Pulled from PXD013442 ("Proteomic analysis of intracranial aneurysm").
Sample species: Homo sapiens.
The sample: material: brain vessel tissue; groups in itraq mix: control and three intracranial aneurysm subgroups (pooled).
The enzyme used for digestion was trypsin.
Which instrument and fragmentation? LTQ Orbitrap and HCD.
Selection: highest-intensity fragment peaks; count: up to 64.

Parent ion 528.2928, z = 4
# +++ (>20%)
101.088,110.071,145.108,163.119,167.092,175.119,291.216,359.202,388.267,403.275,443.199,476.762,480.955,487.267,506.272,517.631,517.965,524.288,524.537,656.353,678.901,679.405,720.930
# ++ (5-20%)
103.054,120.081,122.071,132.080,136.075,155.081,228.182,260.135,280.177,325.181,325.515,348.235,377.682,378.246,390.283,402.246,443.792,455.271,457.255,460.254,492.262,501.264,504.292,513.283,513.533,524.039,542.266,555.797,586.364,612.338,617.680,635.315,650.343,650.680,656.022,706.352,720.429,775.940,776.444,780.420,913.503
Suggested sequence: (itraq4)-DNSVH(cam)WERPQK(itraq4)PK(itraq4)
Confidence: uncertain, 40%
Close rivals: none close
Measured neutral mass: 2109.142 Da
Assignments:
110.071	imm. H
291.216	y1
679.405	y8^2 13C
678.901	y8^2
388.267	y2
145.108	cleaved tag
443.199	b3-H2O
517.965	y9^3 13C
517.631	y9^3
542.266	b4-H2O
776.444	y9^2 13C
524.039	precursor-NH3^4
260.135	b1
377.682	b5^2
617.680	y12^3
775.940	y9^2